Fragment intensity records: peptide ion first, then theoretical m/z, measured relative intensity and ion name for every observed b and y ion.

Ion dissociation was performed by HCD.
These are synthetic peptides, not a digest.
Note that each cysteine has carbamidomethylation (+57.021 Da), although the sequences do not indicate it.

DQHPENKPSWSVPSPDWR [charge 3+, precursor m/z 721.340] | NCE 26
175.119 -- 2 = y1+
244.093 -- 3 = b2+
287.143 -- 1 = y4++
361.198 -- 42 = y2+
379.185 -- 12 = y6++
381.152 -- 30 = b3+
428.719 -- 1 = y7++
473.723 -- 1 = b8++
478.204 -- 1 = b4+
517.239 -- 2 = b9++
573.278 -- 6 = y4+
607.247 -- 2 = b5+
610.278 -- 5 = b10++
653.794 -- 8 = b11++
657.317 -- 1 = y11++
660.310 -- 4 = y5+
703.328 -- 25 = b12++
757.363 -- 100 = y6+
778.386 -- 1 = y13++
795.371 -- 1 = b14++
842.908 -- 1 = y14++
843.897 -- 2 = b15++
849.385 -- 4 = b7+
856.431 -- 7 = y7+
891.434 -- 42 = y15++
901.411 -- 13 = b16++
943.463 -- 11 = y8+
959.963 -- 4 = y16++
1033.470 -- 1 = b9+
1129.542 -- 2 = y9+
1216.575 -- 1 = y10+
1219.549 -- 1 = b10+
1306.581 -- 1 = b11+
1313.627 -- 6 = y11+
1405.650 -- 5 = b12+

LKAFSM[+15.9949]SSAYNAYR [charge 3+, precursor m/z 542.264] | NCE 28
175.119 -- 10 = y1+
205.113 -- 1 = y3++
242.186 -- 13 = b2+
262.135 -- 3 = y4++
313.223 -- 3 = b3+
338.182 -- 18 = y2+
343.666 -- 18 = y5++
347.683 -- 9 = b6++
379.185 -- 3 = y6++
391.199 -- 4 = b7++
409.219 -- 39 = y3+
422.701 -- 1 = y7++
434.715 -- 4 = b8++
460.292 -- 5 = b4+
466.217 -- 1 = y8++
470.234 -- 3 = b9++
523.262 -- 100 = y4+
539.735 -- 1 = y9++
547.324 -- 4 = b5+
551.766 -- 1 = b10++
583.251 -- 3 = y10++
608.787 -- 1 = b11++
644.306 -- 1 = b12++
656.785 -- 1 = y11++
686.326 -- 90 = y5+
692.304 -- 1 = y12++
694.359 -- 8 = b6+
756.351 -- 6 = y13++
757.363 -- 60 = y6+
781.391 -- 5 = b7+
844.395 -- 15 = y7+
868.423 -- 8 = b8+
931.427 -- 15 = y8+
939.460 -- 21 = b9+
1102.524 -- 3 = b10+
1165.494 -- 1 = y10+

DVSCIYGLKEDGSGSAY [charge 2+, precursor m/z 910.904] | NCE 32
182.081 -- 88 = y1+
215.103 -- 100 = b2+
253.118 -- 55 = y2+
302.135 -- 26 = b3+
340.150 -- 6 = y3+
462.165 -- 35 = b4+
541.225 -- 5 = y6+
575.249 -- 21 = b5+
669.306 -- 6 = b12++
738.313 -- 5 = b6+
795.334 -- 15 = b7+
913.390 -- 36 = y9+
1026.474 -- 14 = y10+
1083.495 -- 53 = y11+
1165.556 -- 9 = b10+
1246.559 -- 47 = y12+
1280.583 -- 5 = b11+
1359.643 -- 8 = y13+

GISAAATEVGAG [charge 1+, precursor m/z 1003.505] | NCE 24
204.098 -- 1 = y3+
258.145 -- 1 = b3+
303.166 -- 6 = y4+
329.182 -- 2 = b4+
400.219 -- 12 = b5+
432.209 -- 3 = y5+
471.256 -- 24 = b6+
533.257 -- 20 = y6+
572.304 -- 27 = b7+
604.294 -- 11 = y7+
675.331 -- 7 = y8+
701.346 -- 56 = b8+
746.368 -- 4 = y9+
800.415 -- 100 = b9+
833.400 -- 5 = y10+
857.436 -- 34 = b10+
928.473 -- 57 = b11+

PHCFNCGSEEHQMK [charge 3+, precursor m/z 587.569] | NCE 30
147.113 -- 40 = y1+
235.119 -- 100 = b2+
272.139 -- 6 = y4++
278.153 -- 18 = y2+
328.634 -- 22 = b5++
395.150 -- 20 = b3+
401.182 -- 5 = y6++
406.212 -- 19 = y3+
408.649 -- 4 = b6++
444.698 -- 5 = y7++
542.218 -- 16 = b4+
543.271 -- 28 = y4+
553.224 -- 21 = y9++
656.261 -- 27 = b5+
672.313 -- 34 = y5+
678.248 -- 15 = b11++
683.779 -- 19 = y11++
742.278 -- 19 = b12++
763.795 -- 52 = y12++
801.356 -- 40 = y6+
807.798 -- 8 = b13++
816.292 -- 5 = b6+
832.324 -- 28 = y13++
873.313 -- 6 = b7+
888.388 -- 34 = y7+
945.409 -- 48 = y8+
1105.440 -- 15 = y9+
1219.483 -- 15 = y10+

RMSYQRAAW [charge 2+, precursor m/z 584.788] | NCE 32
205.097 -- 98 = y1+
276.134 -- 45 = y2+
288.149 -- 11 = b2+
333.655 -- 7 = b5++
375.181 -- 17 = b3+
411.706 -- 100 = b6++
447.224 -- 28 = b7++
482.743 -- 52 = b8++
503.272 -- 9 = y4+
506.737 -- 5 = y8++
538.244 -- 42 = b4+
631.331 -- 12 = y5+
666.303 -- 38 = b5+
794.394 -- 21 = y6+
881.426 -- 76 = y7+
893.441 -- 9 = b7+
964.478 -- 6 = b8+
1012.467 -- 91 = y8+

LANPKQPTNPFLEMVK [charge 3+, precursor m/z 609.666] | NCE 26
147.113 -- 22 = y1+
185.128 -- 55 = b2+
246.181 -- 5 = y2+
299.171 -- 28 = b3+
425.743 -- 6 = b8++
432.238 -- 71 = y7++
482.764 -- 5 = b9++
489.260 -- 5 = y8++
506.264 -- 8 = y4+
588.310 -- 6 = y10++
619.348 -- 30 = y5+
652.378 -- 21 = b6+
716.387 -- 9 = y12++
764.913 -- 51 = y13++
766.417 -- 31 = y6+
821.935 -- 36 = y14++
850.478 -- 9 = b8+
857.453 -- 18 = y15++
863.470 -- 100 = y7+
964.521 -- 17 = b9+
977.512 -- 43 = y8+
1175.613 -- 28 = y10+
1303.672 -- 5 = y11+

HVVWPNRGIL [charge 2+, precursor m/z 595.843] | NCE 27
132.102 -- 2 = y1+
237.135 -- 54 = b2+
245.186 -- 1 = y2+
336.203 -- 17 = b3+
473.754 -- 1 = b8++
522.282 -- 6 = b4+
530.296 -- 6 = b9++
669.404 -- 27 = y6+
855.484 -- 35 = y7+
954.552 -- 100 = y8+
1053.620 -- 19 = y9+

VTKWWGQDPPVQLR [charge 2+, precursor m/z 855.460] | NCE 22
175.119 -- 4 = y1+
201.123 -- 1 = b2+
288.203 -- 2 = y2+
329.218 -- 6 = b3+
416.262 -- 5 = y3+
515.298 -- 12 = b4+
612.383 -- 2 = y5+
691.354 -- 2 = y11++
701.377 -- 10 = b5+
709.436 -- 100 = y6+
755.402 -- 13 = y12++
758.398 -- 2 = b6+
805.926 -- 5 = y13++
824.462 -- 6 = y7+
886.457 -- 4 = b7+
952.521 -- 4 = y8+
1001.484 -- 67 = b8+
1009.543 -- 19 = y9+
1195.622 -- 17 = y10+
1294.658 -- 3 = b11+
1381.701 -- 11 = y11+
1422.716 -- 1 = b12+
1535.801 -- 2 = b13+